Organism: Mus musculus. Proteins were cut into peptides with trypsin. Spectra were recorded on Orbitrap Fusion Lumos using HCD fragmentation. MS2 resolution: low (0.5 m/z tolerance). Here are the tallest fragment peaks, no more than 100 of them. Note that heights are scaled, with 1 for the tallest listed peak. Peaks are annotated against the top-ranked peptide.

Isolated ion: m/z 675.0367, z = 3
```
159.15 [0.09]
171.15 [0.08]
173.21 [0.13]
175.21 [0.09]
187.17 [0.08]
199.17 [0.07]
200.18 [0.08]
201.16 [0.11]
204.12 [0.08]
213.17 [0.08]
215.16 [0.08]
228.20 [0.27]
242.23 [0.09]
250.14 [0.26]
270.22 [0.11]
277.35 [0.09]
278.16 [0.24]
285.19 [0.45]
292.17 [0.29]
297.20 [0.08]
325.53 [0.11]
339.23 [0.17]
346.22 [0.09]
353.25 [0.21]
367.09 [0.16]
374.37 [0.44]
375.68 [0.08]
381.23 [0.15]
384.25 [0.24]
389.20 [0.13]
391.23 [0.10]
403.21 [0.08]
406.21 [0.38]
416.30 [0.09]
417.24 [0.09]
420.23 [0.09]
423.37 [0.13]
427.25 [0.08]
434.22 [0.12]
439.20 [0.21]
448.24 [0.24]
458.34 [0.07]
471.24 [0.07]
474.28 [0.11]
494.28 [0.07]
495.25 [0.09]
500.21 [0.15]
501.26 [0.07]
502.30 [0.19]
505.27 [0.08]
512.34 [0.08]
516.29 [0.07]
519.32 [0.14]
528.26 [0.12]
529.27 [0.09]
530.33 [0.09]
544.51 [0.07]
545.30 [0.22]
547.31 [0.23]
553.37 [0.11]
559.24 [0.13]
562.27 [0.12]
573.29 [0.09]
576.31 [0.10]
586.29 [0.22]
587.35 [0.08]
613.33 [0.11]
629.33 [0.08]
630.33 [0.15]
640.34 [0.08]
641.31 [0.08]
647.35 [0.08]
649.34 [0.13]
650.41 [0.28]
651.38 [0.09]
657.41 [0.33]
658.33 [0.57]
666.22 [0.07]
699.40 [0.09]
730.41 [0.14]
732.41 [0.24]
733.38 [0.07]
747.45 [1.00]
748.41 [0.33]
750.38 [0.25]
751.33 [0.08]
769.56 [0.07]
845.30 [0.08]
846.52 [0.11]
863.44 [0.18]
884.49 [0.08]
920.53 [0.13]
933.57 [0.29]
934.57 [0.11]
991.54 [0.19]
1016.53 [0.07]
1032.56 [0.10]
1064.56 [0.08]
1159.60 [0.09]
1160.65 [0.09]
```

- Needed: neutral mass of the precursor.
  2022.088 Da = 3 × (m/z − 1.00728).

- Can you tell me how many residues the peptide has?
  Number of residues: 18.

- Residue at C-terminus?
  Residue: arginine (R).

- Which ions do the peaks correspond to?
  * 175.21 = y1 +R
* 416.30 = y3 +QL
* 553.37 = y4 +H
* 277.35 = y4++
* 650.41 = y5 +P
* 747.45 = y6 +P
* 374.37 = y6++
* 846.52 = y7 +V
* 933.57 = y8 +S
* 1032.56 = y9 +V
* 1160.65 = y10 +Q
* 439.20 = b4
* 649.34 = b6 +PL
* 750.38 = b7 +T
* 375.68 = b7++
* 863.44 = b8 +L
* 991.54 = b9 +Q
* 270.22 = y2-H2O
* 730.41 = y6-NH3
* 732.41 = b7-H2O
* 1159.60 = b11-H2O
* 651.38 = y5 iso1
* 733.38 = b7-H2O iso1
* 748.41 = y6 iso1
* 751.33 = b7 iso1
* 934.57 = y8 iso1

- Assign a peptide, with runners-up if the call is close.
  PPEDPLTLQVSVPPHQLR
Chance of being right: 99%

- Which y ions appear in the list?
  y1, y3, y4, y5, y6, y7, y8, y9 and y10.